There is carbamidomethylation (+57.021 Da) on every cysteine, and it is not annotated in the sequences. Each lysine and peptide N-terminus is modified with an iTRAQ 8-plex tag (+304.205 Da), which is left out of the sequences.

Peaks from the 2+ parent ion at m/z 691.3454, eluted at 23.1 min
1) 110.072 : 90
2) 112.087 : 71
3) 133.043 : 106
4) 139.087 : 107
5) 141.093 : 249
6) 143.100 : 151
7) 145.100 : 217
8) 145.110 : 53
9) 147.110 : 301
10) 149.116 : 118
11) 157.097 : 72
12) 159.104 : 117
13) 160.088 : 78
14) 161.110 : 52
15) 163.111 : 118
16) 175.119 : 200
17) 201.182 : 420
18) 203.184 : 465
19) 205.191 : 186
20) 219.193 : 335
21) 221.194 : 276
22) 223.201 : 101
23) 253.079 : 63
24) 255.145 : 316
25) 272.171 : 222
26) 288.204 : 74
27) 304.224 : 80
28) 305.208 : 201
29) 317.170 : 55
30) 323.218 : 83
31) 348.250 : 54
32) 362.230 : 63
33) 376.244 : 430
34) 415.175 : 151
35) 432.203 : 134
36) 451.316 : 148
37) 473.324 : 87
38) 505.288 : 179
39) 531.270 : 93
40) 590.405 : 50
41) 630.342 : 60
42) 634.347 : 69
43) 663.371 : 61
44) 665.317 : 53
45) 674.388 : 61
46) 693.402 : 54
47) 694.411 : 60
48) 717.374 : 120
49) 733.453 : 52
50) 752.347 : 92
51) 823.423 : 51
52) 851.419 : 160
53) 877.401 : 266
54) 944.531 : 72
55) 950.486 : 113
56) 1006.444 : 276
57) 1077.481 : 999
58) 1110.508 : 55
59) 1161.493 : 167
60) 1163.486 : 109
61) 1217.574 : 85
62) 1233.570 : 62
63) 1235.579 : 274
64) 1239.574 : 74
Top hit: AECSVVCPR
Est. probability: 99%
Alternatives: none found
Chemical formula: C49[13C]7H96N17[15N]O18S2 | Calculated mass: 1380.6797 Da | Matched intensity: 33% | Backbone bonds with an ion: 8 of 8 | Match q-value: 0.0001 | Source protein: Thrombospondin-like N-terminal domain-containing protein (C7M84_002019, A0A3R7MDX3) | Position in protein: 277-285 | Taxon: Penaeus vannamei | Termini: one end was not made by the enzyme | Order taken from the database: none
Marked peaks: b1 = 376.24, y2-17 = 255.15, y8 = 1006.44, y7 = 877.40, y2 = 272.17, y1 = 175.12, b2 = 505.29, b5 = 851.42, y3-17 = 415.18, y3 = 432.20, y6 = 717.37, b6 = 950.49, imm(C(cam)) = 133.04, y4 = 531.27, b4 = 752.35, imm(R-17) = 112.09, y5 = 630.34, b7 = 1110.51, a1 = 348.25, b3 = 665.32, a5 = 823.42

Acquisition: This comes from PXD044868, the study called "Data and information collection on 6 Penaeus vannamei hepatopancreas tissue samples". The material is from Penaeus vannamei. The digest was prepared with trypsin. MS/MS acquired on Q Exactive HF.